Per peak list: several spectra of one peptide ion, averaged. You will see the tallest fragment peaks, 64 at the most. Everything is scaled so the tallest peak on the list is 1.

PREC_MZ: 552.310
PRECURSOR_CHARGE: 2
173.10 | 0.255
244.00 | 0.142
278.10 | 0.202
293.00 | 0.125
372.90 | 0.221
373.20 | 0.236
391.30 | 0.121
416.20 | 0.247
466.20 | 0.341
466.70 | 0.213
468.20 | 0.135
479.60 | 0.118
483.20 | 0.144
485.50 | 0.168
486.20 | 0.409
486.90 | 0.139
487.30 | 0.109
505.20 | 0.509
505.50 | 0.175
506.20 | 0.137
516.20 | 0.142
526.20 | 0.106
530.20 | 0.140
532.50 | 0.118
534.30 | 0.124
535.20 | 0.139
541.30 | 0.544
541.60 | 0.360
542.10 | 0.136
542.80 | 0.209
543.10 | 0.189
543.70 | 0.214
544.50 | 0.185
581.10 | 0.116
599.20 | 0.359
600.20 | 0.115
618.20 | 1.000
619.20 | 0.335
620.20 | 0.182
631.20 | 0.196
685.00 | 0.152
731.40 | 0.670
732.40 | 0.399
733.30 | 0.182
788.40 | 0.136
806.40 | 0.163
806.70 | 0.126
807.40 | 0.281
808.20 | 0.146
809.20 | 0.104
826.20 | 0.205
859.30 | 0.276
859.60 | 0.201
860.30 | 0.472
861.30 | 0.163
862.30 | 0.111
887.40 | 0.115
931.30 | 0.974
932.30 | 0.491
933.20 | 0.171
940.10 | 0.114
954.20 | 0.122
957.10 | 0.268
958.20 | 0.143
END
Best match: TAAEIINLMK [almost certain, 99%]
Modifications: none
Monoisotopic mass: 1102.6056 Da
Bond coverage: 7 of 9
Taxon: Escherichia coli
Fragment matches: {"y5": 618.20, "y8": 931.30, "y6": 731.40, "y4": 505.20, "y8 13C": 932.30, "y7": 860.30, "b5": 486.20, "y6 13C": 732.40, "b6": 599.20, "y8^2+": 466.20, "y5 13C": 619.20, "b2": 173.10, "b4": 372.90, "b8": 826.20, "y2": 278.10, "prec-H2O^2+": 543.10, "y7 13C": 861.30, "b3": 244.00, "b5-H2O": 468.20, "y3": 391.30, "b6-H2O": 581.10, "b6 13C": 600.20}

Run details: Sample from Escherichia coli. Frag. method: CID. Expect fragment mass errors of up to 0.5 m/z.